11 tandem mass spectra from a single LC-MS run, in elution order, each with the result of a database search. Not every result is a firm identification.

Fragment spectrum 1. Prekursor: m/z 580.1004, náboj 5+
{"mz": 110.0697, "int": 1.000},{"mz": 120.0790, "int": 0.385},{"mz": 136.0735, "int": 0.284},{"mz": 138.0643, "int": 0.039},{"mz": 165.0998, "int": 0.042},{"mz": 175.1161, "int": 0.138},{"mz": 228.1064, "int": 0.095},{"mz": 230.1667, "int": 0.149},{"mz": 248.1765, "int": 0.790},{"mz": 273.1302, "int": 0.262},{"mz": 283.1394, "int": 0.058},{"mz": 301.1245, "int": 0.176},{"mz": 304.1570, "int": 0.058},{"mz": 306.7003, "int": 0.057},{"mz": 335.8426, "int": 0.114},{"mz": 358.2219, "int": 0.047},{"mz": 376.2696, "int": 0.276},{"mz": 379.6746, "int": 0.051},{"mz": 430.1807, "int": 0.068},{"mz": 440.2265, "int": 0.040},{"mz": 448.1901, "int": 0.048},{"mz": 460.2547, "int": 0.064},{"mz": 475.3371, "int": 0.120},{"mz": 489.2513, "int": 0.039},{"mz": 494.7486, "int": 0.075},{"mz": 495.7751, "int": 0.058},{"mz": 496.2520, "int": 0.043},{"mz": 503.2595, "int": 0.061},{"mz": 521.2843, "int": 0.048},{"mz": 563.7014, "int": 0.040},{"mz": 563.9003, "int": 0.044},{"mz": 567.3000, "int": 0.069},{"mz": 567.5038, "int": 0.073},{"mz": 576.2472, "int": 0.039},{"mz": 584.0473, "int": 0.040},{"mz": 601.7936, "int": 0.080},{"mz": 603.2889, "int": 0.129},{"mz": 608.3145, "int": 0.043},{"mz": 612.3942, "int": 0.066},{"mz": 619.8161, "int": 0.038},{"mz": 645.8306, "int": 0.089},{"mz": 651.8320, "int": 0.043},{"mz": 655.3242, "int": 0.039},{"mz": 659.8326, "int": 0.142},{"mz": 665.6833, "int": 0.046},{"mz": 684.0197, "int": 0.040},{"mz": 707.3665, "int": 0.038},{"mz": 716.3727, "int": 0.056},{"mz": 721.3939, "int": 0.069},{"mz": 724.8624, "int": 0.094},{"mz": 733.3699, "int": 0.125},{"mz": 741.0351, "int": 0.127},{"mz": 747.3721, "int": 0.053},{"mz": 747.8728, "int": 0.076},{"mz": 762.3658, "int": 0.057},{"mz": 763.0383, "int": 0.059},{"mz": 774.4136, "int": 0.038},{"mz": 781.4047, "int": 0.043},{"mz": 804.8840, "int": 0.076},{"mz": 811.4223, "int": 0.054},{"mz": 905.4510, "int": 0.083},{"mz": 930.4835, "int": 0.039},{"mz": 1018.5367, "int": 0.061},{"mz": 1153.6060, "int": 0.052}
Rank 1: [TMT6plex]-GAYSLSIRDWDDM[Oxidation]K[TMT6plex]GDHVK[TMT6plex] [very high, 99%]
Explained intensity: 37%
Protein match: Tyrosine-protein kinase Fyn (Fyn, P39688)
Organism: Mus musculus
Order not fixed by the main ion series: G1-A2, S6-D11, M13-D16
Ion assignments: {"376.2696": "y1", "475.3371": "y2", "612.3942": "y3", "306.7003": "y3^2", "358.2219": "b2", "521.2843": "b3", "608.3145": "b4", "721.3939": "b5", "747.3721": "b11^2", "804.8840": "b12^2", "762.3658": "b16^3", "567.3000": "p-CH4SO^5", "110.0697": "immonium H", "136.0735": "immonium Y", "230.1667": "intact tag", "567.5038": "p-CH4SO^5 M+1", "747.8728": "b11^2 M+1"}

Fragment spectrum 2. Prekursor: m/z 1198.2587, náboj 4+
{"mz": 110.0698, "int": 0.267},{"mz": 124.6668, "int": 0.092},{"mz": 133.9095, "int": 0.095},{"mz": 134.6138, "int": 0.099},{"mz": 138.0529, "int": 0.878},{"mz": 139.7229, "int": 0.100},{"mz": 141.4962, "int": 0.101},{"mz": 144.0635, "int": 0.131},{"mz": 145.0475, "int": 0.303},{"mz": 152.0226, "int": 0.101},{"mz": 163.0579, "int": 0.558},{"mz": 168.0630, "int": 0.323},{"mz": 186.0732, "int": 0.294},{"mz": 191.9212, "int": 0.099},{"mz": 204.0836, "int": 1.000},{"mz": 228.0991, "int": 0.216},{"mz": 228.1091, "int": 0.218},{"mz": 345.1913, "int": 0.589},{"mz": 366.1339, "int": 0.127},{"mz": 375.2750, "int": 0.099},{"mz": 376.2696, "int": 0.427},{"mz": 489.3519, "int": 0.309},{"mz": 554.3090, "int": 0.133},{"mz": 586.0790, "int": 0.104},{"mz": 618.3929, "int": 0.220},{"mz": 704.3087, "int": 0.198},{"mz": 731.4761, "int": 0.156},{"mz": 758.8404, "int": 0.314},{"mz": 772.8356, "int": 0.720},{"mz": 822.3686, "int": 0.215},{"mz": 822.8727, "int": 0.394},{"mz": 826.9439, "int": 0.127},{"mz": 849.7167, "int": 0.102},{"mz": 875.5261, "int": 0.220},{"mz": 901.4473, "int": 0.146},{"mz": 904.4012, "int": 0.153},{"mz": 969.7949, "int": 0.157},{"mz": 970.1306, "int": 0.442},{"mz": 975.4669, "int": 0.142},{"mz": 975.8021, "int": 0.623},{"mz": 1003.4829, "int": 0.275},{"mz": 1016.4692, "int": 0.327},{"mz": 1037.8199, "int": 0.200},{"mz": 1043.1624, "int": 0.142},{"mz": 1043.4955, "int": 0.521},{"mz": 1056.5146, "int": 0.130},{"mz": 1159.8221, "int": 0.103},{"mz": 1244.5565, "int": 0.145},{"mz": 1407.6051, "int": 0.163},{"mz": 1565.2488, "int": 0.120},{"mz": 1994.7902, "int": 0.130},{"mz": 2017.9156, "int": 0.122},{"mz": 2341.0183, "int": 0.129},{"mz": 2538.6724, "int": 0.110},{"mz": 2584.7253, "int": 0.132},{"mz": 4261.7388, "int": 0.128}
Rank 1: not identified

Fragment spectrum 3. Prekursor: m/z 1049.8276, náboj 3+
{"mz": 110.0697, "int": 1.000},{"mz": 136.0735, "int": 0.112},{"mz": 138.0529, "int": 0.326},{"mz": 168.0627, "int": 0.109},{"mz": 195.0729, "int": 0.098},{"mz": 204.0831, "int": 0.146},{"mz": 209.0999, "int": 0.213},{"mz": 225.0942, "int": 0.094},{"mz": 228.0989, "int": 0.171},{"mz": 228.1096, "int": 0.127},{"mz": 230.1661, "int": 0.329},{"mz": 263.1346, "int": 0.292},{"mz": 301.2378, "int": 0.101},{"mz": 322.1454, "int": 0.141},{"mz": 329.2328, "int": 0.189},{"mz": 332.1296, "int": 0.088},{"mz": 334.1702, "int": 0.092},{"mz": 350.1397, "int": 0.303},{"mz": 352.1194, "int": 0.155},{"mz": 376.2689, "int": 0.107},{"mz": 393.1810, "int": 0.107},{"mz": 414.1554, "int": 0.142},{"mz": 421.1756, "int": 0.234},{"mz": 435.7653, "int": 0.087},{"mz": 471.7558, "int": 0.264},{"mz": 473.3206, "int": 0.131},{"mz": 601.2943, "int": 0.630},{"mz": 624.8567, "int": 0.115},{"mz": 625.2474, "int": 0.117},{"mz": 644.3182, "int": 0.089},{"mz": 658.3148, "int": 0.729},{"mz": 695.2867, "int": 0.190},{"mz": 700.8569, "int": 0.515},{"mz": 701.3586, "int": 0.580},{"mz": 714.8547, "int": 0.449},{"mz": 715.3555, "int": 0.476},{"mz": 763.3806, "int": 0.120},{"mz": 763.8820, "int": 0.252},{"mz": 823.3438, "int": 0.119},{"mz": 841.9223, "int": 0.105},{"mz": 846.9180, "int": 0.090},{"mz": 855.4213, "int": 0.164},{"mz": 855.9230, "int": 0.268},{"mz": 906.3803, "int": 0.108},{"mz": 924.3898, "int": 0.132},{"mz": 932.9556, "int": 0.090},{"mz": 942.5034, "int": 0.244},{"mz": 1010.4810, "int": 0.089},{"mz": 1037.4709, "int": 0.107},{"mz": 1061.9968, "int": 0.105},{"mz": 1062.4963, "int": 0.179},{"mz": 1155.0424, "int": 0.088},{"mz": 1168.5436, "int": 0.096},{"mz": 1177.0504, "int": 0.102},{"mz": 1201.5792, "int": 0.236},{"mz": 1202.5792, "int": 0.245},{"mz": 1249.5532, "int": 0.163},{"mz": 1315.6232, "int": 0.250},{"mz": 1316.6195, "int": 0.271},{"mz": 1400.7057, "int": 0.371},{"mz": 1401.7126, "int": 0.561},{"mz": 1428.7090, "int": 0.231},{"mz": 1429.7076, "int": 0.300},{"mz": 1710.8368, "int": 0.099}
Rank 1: no confident match

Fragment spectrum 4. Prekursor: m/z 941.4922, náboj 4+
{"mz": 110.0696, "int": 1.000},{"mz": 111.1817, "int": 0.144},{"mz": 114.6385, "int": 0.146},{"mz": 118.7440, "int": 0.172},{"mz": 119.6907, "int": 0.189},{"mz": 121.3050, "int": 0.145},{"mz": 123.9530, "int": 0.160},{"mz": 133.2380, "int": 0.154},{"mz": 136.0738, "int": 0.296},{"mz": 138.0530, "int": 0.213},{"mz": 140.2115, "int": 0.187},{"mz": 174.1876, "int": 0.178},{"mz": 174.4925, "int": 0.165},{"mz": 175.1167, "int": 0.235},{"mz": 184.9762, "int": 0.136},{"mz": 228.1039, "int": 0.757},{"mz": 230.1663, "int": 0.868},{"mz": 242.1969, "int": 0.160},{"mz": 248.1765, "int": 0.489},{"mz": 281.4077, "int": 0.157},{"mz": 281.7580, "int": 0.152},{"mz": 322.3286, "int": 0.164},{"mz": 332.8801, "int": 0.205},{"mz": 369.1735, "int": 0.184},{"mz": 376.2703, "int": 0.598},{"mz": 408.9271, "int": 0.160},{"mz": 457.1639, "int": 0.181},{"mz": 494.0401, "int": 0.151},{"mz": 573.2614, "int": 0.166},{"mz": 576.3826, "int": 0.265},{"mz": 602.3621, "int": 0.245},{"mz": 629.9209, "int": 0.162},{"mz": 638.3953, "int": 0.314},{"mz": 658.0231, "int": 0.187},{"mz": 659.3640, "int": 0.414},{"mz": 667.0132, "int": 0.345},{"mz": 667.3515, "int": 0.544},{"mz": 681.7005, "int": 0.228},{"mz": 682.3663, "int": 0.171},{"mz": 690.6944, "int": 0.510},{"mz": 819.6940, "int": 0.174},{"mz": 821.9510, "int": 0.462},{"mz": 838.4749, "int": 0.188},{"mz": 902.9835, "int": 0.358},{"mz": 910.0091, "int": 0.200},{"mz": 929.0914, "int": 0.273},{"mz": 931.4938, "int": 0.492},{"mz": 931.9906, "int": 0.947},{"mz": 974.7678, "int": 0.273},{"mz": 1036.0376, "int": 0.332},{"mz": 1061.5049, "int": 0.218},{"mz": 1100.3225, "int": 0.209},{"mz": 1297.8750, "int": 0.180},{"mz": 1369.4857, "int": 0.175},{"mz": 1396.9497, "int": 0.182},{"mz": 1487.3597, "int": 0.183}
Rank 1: [TMT6plex]-TLASQDDK[TMT6plex]PLNYGHALLPGEGAAM[Oxidation]AEYVK[TMT6plex] [high, 90%]
Explained intensity: 44%
Protein match: NF-kappa-B-activating protein (Nkap, Q9D0F4)
Organism: Mus musculus
Order not fixed by the main ion series: T1-S4, Q5-K8, P9-Y12, L16-M24, A25-E26, Y27-V28
Ion assignments: {"376.2703": "y1", "638.3953": "y3", "838.4749": "y5", "602.3621": "b4", "659.3640": "b8^2", "902.9835": "b12^2", "931.4938": "b13^2", "667.0132": "b14^3", "690.6944": "b15^3", "110.0696": "immonium H", "136.0738": "immonium Y", "230.1663": "intact tag", "667.3515": "b14^3 M+1", "931.9906": "b13^2 M+1"}

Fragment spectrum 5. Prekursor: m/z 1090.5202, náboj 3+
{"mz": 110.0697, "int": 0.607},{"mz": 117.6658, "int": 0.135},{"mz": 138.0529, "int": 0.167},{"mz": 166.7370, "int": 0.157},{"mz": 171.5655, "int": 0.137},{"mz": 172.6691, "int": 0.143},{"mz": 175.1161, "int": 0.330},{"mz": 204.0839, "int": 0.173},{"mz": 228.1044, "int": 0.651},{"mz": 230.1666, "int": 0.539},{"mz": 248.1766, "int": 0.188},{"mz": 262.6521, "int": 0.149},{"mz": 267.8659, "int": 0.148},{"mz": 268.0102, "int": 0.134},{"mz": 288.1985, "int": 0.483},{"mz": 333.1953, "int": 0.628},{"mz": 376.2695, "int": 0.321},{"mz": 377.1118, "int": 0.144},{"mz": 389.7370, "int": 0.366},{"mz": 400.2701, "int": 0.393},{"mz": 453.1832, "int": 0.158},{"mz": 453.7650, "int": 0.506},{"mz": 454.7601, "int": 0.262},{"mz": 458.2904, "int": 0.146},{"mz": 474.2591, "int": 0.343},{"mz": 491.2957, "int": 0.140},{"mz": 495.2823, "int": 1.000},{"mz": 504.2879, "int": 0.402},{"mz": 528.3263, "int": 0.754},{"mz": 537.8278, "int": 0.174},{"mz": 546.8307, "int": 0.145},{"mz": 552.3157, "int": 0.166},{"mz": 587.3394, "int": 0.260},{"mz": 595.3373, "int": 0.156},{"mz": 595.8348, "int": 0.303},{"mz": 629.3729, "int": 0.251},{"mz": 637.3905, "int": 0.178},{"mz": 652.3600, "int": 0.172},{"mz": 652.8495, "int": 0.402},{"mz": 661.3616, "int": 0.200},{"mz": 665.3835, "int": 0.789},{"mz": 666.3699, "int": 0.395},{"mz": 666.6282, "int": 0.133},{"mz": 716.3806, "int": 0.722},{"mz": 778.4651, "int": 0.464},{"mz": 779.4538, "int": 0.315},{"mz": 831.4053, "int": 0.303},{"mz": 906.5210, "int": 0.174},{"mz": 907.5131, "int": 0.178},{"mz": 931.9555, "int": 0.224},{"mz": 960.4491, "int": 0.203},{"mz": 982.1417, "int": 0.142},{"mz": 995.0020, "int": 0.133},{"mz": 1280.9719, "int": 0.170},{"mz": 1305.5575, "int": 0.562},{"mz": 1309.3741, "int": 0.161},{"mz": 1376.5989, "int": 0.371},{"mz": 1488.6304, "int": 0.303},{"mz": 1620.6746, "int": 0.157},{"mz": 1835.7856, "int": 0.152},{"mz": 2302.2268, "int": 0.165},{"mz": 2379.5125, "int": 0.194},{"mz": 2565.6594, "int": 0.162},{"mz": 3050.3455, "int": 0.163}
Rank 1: no peptide assigned

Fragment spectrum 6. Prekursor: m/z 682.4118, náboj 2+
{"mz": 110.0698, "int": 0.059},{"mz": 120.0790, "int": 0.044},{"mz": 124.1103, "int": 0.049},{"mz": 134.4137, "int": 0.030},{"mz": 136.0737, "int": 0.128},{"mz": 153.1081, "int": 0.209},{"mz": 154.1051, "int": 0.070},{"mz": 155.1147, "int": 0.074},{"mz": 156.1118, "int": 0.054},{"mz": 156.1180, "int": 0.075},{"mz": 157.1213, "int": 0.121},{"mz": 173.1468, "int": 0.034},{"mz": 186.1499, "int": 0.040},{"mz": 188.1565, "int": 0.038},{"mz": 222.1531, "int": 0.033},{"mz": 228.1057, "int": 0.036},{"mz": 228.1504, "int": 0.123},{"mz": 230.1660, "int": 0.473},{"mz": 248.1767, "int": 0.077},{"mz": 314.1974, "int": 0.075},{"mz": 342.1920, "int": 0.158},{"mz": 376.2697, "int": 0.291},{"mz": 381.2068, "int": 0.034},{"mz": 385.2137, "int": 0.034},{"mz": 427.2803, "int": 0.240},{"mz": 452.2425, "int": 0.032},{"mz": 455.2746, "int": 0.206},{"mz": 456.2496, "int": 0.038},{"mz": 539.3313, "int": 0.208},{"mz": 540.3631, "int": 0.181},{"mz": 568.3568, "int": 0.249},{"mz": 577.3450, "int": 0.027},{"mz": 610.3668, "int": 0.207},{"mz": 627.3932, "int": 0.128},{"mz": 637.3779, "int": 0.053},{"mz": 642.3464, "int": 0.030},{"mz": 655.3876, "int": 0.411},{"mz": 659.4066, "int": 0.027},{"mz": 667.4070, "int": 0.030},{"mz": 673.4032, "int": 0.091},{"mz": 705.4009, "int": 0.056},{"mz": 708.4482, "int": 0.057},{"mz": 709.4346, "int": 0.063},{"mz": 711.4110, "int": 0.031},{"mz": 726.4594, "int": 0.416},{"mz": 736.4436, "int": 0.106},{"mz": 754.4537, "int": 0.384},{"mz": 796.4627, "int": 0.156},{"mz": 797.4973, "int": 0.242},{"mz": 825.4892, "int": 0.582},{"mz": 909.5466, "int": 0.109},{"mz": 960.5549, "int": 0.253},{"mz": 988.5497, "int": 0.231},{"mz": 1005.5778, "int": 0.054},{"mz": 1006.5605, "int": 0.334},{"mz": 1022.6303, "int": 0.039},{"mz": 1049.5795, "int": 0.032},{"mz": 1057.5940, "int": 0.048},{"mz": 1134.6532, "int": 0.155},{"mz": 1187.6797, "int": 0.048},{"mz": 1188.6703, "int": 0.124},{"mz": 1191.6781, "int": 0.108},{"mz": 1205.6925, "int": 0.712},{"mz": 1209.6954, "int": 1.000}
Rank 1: unknown

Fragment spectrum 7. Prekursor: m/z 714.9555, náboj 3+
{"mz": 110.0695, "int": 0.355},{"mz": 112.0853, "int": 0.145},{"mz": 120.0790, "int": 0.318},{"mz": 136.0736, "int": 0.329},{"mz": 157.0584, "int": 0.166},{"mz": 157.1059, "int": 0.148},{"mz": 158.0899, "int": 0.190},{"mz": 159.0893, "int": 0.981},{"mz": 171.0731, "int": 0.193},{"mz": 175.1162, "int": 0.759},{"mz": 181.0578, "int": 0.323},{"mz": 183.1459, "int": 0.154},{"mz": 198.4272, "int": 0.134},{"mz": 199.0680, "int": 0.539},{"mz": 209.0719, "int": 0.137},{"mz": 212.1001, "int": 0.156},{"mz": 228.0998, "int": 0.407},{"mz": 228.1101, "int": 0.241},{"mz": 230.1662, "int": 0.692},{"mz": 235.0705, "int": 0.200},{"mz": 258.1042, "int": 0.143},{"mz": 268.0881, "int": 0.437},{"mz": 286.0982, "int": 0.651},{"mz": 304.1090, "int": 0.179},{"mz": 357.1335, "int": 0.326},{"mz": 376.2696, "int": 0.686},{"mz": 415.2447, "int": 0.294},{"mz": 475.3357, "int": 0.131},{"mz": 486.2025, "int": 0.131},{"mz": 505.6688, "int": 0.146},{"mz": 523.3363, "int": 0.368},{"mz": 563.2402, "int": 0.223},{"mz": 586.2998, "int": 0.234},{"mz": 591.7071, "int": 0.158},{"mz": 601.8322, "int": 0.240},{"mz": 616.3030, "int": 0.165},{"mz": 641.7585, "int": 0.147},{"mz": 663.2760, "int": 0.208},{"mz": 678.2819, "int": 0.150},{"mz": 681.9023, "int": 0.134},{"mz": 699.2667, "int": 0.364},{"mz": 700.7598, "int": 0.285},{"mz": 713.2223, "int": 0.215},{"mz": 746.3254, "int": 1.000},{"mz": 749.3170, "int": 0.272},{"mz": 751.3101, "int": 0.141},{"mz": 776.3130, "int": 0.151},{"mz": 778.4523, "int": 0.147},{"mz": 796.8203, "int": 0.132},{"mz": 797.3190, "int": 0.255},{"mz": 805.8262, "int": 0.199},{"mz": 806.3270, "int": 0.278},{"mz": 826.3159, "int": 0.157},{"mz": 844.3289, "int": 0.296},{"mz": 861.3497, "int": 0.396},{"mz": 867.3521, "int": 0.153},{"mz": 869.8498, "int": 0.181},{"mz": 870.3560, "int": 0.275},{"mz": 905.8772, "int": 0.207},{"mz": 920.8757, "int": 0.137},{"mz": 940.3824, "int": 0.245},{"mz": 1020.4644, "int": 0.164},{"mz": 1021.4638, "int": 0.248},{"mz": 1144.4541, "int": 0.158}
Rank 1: unknown

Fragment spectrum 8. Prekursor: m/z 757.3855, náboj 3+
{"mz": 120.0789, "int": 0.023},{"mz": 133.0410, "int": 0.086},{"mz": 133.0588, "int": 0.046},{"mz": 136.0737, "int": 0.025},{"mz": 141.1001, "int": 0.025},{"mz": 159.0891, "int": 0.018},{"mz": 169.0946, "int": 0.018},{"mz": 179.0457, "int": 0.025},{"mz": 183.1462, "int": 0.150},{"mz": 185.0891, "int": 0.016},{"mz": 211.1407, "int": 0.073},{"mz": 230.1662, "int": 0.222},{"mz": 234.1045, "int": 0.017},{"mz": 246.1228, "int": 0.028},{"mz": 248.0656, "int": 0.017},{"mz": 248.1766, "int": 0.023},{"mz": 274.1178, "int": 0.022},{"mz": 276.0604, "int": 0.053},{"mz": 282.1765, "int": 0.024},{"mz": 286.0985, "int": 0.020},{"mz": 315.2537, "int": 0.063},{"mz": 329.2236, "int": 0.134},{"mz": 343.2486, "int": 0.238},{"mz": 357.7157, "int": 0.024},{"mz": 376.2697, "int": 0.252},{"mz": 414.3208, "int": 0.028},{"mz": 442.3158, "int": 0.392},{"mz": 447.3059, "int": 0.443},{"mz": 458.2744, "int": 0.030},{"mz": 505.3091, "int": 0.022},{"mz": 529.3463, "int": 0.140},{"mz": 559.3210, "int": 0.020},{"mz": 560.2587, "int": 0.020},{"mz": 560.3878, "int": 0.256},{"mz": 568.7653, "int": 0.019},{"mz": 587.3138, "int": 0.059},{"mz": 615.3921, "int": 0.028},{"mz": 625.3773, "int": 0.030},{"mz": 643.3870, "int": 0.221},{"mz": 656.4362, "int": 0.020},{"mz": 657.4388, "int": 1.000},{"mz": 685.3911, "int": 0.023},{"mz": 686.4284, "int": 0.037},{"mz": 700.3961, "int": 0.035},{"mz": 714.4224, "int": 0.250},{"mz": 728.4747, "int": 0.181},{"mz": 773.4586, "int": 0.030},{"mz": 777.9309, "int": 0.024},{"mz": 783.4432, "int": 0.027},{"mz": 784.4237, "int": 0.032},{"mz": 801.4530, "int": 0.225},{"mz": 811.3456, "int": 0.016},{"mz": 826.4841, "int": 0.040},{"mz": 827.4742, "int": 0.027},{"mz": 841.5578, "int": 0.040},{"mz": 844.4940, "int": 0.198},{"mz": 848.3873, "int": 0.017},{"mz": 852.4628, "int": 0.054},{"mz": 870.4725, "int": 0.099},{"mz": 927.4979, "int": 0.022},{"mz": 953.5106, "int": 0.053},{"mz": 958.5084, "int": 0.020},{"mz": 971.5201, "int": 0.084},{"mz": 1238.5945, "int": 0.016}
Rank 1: unassigned

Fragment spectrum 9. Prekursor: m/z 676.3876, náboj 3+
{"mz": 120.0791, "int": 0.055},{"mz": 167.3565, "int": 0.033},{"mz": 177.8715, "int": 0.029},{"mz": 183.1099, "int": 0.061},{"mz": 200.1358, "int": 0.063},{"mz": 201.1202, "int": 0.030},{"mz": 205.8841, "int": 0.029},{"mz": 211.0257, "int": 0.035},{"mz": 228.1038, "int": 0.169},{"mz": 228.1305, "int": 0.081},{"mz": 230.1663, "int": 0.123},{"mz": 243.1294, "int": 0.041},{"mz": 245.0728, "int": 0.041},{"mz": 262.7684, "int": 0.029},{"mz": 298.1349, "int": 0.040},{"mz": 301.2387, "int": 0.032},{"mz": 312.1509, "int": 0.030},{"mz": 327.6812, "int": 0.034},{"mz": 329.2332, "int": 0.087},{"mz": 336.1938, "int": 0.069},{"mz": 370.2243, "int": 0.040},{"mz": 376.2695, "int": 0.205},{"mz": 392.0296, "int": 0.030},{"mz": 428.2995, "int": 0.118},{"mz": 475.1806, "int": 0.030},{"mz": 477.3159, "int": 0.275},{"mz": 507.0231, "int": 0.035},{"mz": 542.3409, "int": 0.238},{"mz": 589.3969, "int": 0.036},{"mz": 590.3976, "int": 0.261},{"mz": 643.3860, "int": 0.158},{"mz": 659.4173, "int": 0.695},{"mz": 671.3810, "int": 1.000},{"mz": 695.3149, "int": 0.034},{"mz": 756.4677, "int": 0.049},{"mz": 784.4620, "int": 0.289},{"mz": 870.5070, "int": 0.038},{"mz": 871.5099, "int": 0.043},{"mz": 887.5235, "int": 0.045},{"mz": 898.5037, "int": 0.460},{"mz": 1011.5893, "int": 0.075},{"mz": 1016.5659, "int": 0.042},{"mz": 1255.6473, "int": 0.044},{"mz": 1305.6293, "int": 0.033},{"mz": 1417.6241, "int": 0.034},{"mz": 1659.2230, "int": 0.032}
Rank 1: unidentified

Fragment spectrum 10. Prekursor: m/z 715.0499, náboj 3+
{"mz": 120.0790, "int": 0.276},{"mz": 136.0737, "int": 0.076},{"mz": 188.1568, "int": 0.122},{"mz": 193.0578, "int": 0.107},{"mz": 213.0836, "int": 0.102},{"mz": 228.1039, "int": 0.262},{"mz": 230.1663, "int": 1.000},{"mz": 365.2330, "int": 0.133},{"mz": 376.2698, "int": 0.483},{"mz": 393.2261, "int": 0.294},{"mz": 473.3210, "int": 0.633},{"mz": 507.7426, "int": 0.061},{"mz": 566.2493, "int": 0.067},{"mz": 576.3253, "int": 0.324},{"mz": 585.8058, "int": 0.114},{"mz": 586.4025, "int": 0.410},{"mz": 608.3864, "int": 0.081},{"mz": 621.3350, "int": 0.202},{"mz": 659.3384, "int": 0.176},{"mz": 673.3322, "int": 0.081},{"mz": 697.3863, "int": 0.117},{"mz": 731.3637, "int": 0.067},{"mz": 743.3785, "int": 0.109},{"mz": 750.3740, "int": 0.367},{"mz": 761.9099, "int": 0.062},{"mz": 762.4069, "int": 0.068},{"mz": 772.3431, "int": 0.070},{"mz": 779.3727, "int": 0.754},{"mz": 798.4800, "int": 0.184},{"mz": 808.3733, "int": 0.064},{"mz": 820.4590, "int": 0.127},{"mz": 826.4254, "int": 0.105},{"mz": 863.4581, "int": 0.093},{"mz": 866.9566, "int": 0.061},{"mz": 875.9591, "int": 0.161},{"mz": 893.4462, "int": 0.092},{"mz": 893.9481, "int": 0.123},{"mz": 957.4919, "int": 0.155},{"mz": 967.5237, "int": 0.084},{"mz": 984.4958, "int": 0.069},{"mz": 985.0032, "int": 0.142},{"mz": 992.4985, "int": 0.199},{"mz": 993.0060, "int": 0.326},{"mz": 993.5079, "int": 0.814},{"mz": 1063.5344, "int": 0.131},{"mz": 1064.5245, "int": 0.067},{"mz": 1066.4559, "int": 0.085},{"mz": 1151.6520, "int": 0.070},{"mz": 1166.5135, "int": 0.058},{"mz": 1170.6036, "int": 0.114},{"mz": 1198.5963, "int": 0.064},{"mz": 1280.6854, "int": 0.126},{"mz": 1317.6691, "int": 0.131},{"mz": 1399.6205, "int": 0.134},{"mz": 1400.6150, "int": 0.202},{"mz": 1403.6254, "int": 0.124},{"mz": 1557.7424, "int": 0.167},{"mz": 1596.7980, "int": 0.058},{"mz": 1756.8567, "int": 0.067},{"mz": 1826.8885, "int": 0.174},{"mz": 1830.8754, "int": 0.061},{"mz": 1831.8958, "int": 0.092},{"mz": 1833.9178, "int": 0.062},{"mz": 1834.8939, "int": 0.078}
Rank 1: unassigned

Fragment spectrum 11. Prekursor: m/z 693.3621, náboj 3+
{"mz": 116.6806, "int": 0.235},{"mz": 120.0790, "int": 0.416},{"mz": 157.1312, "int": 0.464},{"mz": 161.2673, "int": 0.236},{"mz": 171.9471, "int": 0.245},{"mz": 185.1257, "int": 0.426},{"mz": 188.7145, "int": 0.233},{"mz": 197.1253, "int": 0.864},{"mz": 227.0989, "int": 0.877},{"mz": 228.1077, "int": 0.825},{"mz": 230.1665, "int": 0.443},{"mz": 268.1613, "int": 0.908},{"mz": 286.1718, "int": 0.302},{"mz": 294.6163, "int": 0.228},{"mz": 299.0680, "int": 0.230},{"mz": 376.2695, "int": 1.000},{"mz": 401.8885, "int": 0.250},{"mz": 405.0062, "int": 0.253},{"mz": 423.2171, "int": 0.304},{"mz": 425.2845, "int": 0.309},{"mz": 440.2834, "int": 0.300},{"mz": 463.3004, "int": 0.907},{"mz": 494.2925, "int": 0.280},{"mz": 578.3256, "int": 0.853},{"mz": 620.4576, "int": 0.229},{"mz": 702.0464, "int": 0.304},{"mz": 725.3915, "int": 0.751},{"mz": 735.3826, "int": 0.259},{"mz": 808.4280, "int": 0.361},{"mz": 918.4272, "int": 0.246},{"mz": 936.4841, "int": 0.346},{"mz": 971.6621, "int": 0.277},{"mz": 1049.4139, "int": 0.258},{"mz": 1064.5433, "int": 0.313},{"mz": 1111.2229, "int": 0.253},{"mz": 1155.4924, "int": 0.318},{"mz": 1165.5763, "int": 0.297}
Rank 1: not identified

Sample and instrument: Sampled organism(s): Mus musculus. The study tests whether sitagliptin, an antidiabetic drug, reduces L-dopa-induced dyskinesia in a mouse model of Parkinson's disease made by unilateral 6-OHDA lesion. Lesioned mice received L-dopa with vehicle or with sitagliptin for 11 days, and striatal proteomes were compared by TMT 11-plex labelling with high-pH fractionation. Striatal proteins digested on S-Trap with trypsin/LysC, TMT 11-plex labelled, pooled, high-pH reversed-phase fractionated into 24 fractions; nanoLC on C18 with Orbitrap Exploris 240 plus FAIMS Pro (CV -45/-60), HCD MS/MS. Conditions of this sample: run type: fraction series; material: striatum; mixed conditions: vehicle + L-dopa and sitagliptin + L-dopa; fraction: fraction 03. Protein cleavage by trypsin. Instrument: Orbitrap Exploris 240, HCD.